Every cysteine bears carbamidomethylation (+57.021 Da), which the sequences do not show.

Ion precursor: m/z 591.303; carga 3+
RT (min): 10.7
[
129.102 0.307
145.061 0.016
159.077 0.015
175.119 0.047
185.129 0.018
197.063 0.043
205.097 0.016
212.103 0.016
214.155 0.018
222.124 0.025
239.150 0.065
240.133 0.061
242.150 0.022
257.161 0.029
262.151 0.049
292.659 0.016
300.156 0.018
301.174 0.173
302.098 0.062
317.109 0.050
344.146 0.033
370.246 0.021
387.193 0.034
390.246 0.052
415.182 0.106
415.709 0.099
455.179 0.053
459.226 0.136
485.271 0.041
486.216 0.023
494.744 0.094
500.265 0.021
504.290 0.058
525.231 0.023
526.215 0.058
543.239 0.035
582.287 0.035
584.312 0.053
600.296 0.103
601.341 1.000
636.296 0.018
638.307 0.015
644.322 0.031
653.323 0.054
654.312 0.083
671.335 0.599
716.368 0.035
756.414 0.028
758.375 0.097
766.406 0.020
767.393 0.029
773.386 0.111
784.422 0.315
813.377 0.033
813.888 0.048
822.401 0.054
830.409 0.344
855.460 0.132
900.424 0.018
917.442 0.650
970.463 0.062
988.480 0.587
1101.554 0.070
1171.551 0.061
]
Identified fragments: 145.061 SG internal, 159.077 AS internal, 175.119 y1, 185.129 AI internal, 212.103 PN internal, 214.155 QL-CO internal, 239.150 b2-H2O, 240.133 b2-NH3, 242.150 QL internal, 257.161 b2, 262.151 y2, 292.659 y5-NH3++, 300.156 DAI internal, 301.174 y5++, 302.098 DDA internal, 317.109 SGGD internal, 344.146 LDD internal, 370.246 b3, 387.193 y7++, 390.246 y3, 415.182 LDDA internal, 415.709 y8++, 459.226 y9++, 485.271 b4, 494.744 y10++, 500.265 b10++, 504.290 y4, 582.287 b5-H2O, 584.312 y5-NH3, 600.296 b5, 601.341 y5, 644.322 y13++, 653.323 b6-H2O, 654.312 b6-NH3, 671.335 b6, 716.368 y6, 758.375 y15++, 766.406 b7-H2O, 767.393 b7-NH3, 773.386 y7, 784.422 b7, 813.377 y8-NH3, 813.888 y16-NH3++, 822.401 y16++, 830.409 y8, 855.460 b8, 900.424 y9-NH3, 917.442 y9, 970.463 y10-H2O, 988.480 y10, 1101.554 y11, 1171.551 b12
Likeliest peptide: KQLDDAIASGGDPNKSR
Confidence: confident, 99%
PTMs: none | Calculated mass: 1770.8860 Da | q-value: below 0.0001 | From protein: Uncharacterized protein (SMACR_02309, A0A8S8ZVT0) | Location: 627-643 | Taxon: Sordaria macrospora

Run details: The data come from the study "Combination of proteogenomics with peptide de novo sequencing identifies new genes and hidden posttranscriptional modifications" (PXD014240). Organism of origin: Sordaria macrospora. Recorded for this sample: strain: R19027 (wild type); genotype: wild type; genome: PRJNA391581; material: mycelium; time: 7 days; medium: BMM liquid medium; method: trypsin digestion, pH 8. Digestion was done with trypsin.